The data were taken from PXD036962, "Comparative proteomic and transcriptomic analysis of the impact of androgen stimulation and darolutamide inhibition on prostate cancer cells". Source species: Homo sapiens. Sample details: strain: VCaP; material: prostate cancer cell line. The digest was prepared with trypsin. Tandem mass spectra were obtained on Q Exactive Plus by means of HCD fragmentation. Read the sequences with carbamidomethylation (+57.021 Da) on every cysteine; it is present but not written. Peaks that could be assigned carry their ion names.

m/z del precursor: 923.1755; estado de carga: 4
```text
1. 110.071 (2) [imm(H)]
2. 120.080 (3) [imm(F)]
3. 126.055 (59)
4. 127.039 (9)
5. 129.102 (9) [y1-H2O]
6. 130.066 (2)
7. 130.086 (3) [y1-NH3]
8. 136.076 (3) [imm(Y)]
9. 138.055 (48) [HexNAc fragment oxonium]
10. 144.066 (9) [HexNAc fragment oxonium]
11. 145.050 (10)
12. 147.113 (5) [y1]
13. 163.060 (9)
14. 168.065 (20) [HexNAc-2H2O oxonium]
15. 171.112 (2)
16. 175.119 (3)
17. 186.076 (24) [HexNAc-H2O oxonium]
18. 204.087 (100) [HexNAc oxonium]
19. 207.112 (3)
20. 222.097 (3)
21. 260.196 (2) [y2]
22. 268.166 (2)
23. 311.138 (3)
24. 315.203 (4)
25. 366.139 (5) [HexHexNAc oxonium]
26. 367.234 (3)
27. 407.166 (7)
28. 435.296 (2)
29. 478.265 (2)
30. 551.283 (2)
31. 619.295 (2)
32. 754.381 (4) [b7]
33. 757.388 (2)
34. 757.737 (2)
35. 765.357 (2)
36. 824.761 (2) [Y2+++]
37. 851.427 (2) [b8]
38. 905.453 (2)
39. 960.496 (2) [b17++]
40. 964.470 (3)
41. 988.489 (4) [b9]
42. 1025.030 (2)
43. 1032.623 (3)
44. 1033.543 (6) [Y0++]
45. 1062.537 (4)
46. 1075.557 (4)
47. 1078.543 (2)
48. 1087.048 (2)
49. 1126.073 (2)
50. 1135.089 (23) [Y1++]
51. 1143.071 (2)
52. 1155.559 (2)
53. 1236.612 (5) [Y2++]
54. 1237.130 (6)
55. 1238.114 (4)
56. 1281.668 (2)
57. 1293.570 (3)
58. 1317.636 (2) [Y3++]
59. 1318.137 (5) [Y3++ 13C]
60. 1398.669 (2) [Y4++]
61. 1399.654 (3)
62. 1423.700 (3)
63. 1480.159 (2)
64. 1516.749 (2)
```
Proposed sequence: VPVSHSFPHPLYN[Glycan:HexNAc4Hex5]MSLLK picked at isotope +1 (confidence 0.90)
Chemical formula: C159H250N28O69S | Calculated mass: 3687.6635 Da | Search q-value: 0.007 | Organism: Homo sapiens | Measured neutral mass: 3688.673 Da (M+1 peak) | Order taken from the database: V1-F7, P10-L16